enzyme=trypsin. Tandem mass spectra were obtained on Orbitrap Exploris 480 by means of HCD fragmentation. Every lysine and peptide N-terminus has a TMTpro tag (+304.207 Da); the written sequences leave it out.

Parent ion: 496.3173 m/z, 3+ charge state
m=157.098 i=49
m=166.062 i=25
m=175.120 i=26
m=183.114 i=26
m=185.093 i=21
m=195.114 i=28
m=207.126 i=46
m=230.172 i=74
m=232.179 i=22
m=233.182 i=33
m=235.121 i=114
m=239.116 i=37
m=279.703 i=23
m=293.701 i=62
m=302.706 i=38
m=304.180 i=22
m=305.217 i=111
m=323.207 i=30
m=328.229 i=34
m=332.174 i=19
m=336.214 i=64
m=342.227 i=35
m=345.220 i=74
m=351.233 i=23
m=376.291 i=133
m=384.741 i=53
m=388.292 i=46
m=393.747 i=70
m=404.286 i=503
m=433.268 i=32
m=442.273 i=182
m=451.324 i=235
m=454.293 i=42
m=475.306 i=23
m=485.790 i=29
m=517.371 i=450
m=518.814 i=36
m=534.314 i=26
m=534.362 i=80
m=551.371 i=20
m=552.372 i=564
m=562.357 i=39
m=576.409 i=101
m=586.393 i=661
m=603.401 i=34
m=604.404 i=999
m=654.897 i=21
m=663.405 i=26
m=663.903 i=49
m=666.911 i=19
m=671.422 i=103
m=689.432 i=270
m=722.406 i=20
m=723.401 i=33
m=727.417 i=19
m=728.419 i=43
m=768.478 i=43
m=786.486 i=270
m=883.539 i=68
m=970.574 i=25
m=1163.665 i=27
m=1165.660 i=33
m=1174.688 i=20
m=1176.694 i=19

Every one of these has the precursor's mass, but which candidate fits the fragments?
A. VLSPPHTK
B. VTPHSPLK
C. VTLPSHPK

Selected: A, VLSPPHTK. Counting the matched b and y ions gives 14 for A, 3 for B and 3 for C.

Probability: 99%
Fragment ions: internal SP-CO 157.098, internal SP 185.093, internal PP 195.114, internal PH-CO 207.126, internal PH 235.121, internal HT 239.116, cleaved tag 305.217, internal PPH 332.174, y3-H2O++ 336.214, y3++ 345.220, a1+ 376.291, y4-H2O++ 384.741, y4++ 393.747, b1+ 404.286, y5-H2O++ 433.268, y5++ 442.273, y1+ 451.324, y6++ 485.790, b2+ 517.371, b7++ 518.814, y2-H2O+ 534.362, y2+ 552.372, a3+ 576.409, b3-H2O+ 586.393, b3+ 604.404, y3-H2O+ 671.422, y3+ 689.432, y4-H2O+ 768.478, y4+ 786.486, y5+ 883.539, y6+ 970.574